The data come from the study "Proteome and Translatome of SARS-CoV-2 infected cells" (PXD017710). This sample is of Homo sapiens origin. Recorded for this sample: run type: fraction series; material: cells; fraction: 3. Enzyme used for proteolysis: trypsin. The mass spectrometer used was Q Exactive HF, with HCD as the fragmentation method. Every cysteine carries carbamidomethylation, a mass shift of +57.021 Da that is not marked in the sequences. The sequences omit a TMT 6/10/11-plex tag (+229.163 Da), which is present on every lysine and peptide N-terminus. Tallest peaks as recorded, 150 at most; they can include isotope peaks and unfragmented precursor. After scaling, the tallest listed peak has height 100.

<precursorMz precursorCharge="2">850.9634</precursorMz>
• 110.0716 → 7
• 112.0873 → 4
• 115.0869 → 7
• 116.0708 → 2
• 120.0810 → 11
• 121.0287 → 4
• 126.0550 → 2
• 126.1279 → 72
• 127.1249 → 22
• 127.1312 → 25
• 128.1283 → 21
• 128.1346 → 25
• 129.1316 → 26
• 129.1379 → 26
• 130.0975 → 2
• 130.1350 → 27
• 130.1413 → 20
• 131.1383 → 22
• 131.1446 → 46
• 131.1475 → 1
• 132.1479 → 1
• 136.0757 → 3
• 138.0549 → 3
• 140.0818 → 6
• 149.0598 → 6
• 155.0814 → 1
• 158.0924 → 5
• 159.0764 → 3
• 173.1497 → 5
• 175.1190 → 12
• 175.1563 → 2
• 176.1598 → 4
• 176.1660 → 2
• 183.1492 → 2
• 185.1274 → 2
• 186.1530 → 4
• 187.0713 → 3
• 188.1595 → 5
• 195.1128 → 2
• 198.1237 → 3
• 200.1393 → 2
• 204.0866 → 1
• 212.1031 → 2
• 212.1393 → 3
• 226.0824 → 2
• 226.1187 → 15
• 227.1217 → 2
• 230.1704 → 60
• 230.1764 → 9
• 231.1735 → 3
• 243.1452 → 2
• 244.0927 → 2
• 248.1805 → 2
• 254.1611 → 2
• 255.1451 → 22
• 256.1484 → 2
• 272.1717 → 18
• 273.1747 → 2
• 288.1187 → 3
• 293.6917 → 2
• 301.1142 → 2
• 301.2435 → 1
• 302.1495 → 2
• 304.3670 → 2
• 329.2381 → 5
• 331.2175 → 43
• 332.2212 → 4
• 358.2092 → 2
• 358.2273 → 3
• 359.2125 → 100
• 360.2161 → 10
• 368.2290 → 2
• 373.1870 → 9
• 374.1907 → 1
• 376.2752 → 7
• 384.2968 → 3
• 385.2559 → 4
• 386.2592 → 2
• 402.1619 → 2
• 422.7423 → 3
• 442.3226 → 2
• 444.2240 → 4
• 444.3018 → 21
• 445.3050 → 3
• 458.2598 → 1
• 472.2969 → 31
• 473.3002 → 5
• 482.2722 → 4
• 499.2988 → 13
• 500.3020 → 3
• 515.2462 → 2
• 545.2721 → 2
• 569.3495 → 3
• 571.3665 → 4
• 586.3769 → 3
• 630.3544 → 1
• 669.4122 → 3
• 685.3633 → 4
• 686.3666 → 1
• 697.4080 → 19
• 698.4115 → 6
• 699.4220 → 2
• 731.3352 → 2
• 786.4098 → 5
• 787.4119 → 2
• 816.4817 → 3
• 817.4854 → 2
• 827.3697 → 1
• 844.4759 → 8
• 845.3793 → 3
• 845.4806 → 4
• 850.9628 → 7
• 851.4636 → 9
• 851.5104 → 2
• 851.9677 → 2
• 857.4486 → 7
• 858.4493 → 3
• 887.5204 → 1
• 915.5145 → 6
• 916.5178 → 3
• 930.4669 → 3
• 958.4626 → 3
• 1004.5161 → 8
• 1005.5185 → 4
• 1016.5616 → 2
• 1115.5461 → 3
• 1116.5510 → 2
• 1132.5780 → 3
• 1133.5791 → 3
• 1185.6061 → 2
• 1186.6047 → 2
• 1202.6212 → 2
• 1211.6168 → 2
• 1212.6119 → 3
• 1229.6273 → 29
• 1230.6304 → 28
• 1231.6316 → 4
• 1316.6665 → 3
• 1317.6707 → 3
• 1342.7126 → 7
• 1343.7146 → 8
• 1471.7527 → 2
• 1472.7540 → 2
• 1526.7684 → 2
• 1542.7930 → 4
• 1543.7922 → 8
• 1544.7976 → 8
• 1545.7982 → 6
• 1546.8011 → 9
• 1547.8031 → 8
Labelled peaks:
y1 +R 175.1190
y2 +P 272.1717
y3 +L 385.2559
y4 +N 499.2988
y6 +GE 685.3633
y7 +T 786.4098
y8 +A 857.4486
y9 +F 1004.5161
y10 +Q 1132.5780
y11 +P 1229.6273
y12 +L 1342.7126
b1 +E 359.2125
b2 +L 472.2969
b3 +P 569.3495
b4 +Q 697.4080
b5 +F 844.4759
b6 +A 915.5145
b7 +T 1016.5616
b9 +GE 1202.6212
b10 +N 1316.6665
y1-NH3 158.0924
y2-H2O 254.1611
y2-NH3 255.1451
y3-NH3 368.2290
y4-NH3 482.2722
y10-NH3 1115.5461
y11-H2O 1211.6168
y11-NH3 1212.6119
b9-NH3 1185.6061
a1 331.2175
a2 444.3018
a4 669.4122
a5 816.4817
a6 887.5204
precursor^2 850.9628
int. TG 159.0764
int. GE 187.0713
int. PQ-CO 198.1237
int. EN-H2O 226.0824
int. PQ 226.1187
int. EN 244.0927
int. TGE 288.1187
int. GEN 301.1142
int. PQF 373.1870
int. TGEN 402.1619
int. PQFA 444.2240
int. PQFAT 545.2721
Imm-R-NH3 112.0873
Imm-F 120.0810
intact tag 230.1704
tag reporter 126.1279
tag reporter 127.1249
tag reporter 127.1312
tag reporter 128.1283
tag reporter 128.1346
tag reporter 129.1316
tag reporter 129.1379
tag reporter 130.1350
tag reporter 130.1413
tag reporter 131.1383
tag reporter 131.1446
tag reporter 131.1475
tag reporter iso1 132.1479
int. PQ iso1 227.1217
intact tag iso1 231.1735
y2-NH3 iso1 256.1484
y2 iso1 273.1747
a1 iso1 332.2212
b1 iso1 360.2161
int. PQF iso1 374.1907
y3 iso1 386.2592
a2 iso1 445.3050
b2 iso1 473.3002
y4 iso1 500.3020
y6 iso1 686.3666
b4 iso1 698.4115
y7 iso1 787.4119
a5 iso1 817.4854
b5 iso1 845.4806
precursor^2 iso1 851.4636
precursor^2 iso2 851.9677
y8 iso1 858.4493
b6 iso1 916.5178
y9 iso1 1005.5185
y10-NH3 iso1 1116.5510
y10 iso1 1133.5791
b9-NH3 iso1 1186.6047
y11 iso1 1230.6304
y11 iso2 1231.6316
b10 iso1 1317.6707
y12 iso1 1343.7146
Plausible peptides:
1. ELPQFATGENLPR [confident, 99%]
PTMs: only the fixed ones
Monoisotopic mass: 1699.9096 Da
Cleavages seen: 11 of 12
Organism: Homo sapiens
Order taken from the database: G8-E9